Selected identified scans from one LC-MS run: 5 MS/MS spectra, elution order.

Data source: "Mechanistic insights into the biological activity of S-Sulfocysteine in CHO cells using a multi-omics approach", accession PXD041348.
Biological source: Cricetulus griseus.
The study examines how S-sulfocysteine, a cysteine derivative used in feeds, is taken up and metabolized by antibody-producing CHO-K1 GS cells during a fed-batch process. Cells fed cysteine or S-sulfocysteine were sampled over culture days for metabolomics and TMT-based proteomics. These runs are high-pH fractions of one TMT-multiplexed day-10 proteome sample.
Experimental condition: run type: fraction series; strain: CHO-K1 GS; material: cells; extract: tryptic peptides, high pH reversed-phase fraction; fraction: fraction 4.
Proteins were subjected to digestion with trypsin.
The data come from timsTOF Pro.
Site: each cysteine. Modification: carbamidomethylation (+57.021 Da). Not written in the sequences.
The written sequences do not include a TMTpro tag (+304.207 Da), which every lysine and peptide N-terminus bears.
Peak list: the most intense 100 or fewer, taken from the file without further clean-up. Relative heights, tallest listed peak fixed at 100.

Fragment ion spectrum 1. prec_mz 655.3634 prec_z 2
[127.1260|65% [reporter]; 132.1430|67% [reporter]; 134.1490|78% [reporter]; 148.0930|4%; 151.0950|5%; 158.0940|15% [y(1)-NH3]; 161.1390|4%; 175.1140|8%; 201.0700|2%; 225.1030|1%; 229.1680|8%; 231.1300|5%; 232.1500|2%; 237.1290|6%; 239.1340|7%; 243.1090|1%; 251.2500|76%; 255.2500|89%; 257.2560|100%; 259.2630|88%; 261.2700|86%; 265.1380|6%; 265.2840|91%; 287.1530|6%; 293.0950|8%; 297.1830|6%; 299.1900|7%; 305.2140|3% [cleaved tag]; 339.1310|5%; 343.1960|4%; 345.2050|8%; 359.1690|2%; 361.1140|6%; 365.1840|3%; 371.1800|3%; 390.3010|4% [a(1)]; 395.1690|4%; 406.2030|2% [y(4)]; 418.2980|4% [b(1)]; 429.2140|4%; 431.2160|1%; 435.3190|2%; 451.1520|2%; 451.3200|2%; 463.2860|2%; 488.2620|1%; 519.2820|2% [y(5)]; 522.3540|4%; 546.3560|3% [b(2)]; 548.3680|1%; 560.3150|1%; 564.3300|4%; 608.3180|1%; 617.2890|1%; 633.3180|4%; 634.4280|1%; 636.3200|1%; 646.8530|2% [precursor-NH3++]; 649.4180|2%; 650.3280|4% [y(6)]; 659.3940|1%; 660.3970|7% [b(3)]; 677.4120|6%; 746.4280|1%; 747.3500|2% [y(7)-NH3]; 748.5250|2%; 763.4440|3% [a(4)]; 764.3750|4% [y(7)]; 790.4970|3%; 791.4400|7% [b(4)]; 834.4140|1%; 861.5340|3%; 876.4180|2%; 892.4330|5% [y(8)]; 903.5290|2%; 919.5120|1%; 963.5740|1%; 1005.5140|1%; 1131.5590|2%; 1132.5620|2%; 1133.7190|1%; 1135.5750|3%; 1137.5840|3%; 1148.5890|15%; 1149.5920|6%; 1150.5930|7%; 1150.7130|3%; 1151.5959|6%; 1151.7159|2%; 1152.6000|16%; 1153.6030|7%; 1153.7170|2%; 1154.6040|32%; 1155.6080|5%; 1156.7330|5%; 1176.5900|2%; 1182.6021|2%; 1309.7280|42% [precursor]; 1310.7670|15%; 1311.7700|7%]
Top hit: IQNMISSGR
Match probability: 90%
Precursor mass error: -1.7 ppm
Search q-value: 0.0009
Protein match: Monofunctional C1-tetrahydrofolate synthase, mitochondrial (Mthfd1l, G3GU10)
Organism: Cricetulus griseus

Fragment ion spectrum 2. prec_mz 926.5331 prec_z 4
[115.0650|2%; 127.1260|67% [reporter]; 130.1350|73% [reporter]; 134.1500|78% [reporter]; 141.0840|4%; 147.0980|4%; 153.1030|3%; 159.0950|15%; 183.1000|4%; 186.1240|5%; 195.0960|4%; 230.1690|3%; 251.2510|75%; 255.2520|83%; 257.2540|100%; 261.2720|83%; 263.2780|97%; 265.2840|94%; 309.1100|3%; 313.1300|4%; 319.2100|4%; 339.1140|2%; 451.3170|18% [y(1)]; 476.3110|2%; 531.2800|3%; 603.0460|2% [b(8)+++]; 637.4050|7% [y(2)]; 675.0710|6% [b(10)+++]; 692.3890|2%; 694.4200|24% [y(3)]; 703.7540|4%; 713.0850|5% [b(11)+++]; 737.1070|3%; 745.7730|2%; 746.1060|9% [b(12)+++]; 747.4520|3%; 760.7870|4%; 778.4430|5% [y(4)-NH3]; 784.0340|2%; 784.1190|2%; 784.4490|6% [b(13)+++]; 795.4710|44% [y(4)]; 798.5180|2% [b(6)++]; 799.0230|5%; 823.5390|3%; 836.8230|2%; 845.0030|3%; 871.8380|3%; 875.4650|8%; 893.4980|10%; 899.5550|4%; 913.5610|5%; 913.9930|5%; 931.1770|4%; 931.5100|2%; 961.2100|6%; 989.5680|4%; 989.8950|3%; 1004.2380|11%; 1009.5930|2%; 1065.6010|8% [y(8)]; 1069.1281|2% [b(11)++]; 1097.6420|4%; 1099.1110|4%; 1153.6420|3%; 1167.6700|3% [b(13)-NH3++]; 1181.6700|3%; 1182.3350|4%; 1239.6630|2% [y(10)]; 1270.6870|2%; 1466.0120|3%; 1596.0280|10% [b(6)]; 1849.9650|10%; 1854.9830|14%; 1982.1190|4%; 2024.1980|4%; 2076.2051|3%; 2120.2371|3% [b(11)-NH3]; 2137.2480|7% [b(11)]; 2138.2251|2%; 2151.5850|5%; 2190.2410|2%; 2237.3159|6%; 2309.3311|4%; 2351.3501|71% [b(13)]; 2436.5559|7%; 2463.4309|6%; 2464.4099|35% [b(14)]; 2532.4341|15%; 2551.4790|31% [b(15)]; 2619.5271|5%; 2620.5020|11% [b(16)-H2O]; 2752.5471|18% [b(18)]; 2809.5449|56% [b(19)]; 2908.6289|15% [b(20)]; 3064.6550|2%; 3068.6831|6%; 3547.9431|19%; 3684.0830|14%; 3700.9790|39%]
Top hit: KTPVKEPNSENVDISSGGGVTGWK
Match probability: 90%
Precursor mass error: +8.0 ppm
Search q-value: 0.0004
Protein match: small monomeric GTPase (Rab10, A0A8C2MKJ3)
Organism: Cricetulus griseus

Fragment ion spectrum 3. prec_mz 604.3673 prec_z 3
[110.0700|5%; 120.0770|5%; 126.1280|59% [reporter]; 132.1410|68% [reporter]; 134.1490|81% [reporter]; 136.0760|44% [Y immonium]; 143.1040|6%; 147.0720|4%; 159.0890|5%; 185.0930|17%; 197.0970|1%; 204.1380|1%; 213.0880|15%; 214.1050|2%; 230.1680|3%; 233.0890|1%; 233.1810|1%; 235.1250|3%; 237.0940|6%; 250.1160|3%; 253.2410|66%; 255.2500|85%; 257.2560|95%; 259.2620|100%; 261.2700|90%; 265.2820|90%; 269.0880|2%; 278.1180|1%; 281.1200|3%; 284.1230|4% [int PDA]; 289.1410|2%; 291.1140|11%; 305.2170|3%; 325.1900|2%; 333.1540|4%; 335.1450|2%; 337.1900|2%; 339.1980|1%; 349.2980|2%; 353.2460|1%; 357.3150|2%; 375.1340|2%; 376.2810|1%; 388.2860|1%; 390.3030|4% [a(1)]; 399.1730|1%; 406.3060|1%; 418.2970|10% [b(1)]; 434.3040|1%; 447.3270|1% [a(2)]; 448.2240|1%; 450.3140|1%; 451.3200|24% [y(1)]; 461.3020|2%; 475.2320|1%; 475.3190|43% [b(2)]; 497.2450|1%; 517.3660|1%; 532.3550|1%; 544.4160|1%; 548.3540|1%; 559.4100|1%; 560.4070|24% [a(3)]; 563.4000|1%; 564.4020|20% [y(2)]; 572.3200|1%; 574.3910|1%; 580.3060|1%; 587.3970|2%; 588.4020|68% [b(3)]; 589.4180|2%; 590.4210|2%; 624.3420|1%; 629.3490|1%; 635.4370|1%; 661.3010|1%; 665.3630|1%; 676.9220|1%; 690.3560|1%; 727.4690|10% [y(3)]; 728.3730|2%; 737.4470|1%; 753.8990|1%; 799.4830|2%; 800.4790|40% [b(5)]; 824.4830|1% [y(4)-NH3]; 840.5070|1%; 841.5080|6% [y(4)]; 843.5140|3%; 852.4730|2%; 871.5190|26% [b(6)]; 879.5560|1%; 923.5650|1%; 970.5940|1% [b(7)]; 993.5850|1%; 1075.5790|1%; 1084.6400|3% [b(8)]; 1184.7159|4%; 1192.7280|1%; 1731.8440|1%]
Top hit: LGIPDAVNYIK
Match probability: 99%
Precursor mass error: -2.7 ppm
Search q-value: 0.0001
Protein match: E3 UFM1-protein ligase 1 (Ufl1, A0A8C2LM00)
Organism: Cricetulus griseus

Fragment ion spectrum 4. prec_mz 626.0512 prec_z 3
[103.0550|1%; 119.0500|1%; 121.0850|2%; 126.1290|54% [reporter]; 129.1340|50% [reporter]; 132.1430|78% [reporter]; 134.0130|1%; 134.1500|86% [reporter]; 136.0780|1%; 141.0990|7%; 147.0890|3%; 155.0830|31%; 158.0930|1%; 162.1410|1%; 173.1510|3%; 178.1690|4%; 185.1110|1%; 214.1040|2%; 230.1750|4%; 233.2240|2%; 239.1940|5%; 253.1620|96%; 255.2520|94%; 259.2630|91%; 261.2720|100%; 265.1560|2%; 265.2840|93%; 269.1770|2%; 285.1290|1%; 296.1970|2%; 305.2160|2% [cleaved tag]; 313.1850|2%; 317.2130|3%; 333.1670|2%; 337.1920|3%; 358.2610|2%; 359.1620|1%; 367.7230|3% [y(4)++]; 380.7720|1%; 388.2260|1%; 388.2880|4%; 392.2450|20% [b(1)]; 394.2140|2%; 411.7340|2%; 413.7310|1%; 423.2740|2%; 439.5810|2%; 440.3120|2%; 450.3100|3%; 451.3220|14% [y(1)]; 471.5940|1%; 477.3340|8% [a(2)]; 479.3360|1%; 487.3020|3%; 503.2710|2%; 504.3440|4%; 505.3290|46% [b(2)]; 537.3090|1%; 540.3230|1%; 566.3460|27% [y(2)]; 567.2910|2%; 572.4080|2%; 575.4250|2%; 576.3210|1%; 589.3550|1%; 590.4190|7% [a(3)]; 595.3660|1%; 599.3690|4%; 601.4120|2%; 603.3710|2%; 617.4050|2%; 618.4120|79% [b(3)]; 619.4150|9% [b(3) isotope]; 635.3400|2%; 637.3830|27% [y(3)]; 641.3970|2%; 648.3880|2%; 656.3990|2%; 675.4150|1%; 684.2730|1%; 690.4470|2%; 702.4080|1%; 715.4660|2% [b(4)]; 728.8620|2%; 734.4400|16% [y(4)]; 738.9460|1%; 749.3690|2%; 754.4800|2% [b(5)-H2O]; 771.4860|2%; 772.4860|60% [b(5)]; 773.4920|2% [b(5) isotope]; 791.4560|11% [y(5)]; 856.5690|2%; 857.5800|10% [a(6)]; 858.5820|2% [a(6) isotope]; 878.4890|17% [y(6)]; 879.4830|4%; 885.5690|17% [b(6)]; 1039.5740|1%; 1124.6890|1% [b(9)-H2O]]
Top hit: SLLPGLLSGPADK
Match probability: 99%
Precursor mass error: -0.5 ppm
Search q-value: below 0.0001
Protein match: Enhancer of mRNA-decapping protein 4 (Edc4, A0A9J7FMR8)
Organism: Cricetulus griseus

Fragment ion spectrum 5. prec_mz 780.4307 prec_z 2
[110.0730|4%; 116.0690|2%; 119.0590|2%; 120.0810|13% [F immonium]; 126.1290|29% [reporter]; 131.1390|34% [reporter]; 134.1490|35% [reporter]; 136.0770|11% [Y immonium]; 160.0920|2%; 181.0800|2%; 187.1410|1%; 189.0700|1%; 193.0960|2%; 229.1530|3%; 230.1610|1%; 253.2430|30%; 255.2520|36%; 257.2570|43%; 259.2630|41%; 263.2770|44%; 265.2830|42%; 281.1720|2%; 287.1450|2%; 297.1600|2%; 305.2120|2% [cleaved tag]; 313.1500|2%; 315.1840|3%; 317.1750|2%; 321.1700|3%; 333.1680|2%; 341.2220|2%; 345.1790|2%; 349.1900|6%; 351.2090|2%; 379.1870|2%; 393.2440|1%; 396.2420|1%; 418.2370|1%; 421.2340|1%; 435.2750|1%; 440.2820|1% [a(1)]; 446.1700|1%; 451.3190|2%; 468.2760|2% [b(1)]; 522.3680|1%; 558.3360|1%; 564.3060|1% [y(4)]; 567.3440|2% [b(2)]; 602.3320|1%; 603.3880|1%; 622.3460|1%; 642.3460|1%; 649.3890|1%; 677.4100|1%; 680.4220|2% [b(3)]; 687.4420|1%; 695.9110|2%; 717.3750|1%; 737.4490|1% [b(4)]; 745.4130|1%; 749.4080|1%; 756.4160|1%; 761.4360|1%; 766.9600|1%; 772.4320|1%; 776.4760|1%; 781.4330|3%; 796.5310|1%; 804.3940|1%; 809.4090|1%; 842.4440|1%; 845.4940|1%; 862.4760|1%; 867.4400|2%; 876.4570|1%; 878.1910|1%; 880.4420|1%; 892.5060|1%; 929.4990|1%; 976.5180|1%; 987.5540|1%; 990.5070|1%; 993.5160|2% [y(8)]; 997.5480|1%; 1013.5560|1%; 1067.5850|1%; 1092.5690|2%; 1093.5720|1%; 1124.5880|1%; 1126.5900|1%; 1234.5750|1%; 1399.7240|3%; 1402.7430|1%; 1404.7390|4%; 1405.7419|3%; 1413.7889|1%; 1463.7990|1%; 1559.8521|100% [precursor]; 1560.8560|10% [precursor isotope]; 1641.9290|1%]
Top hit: YVLGMQELFR
Match probability: 90%
Precursor mass error: -2.2 ppm
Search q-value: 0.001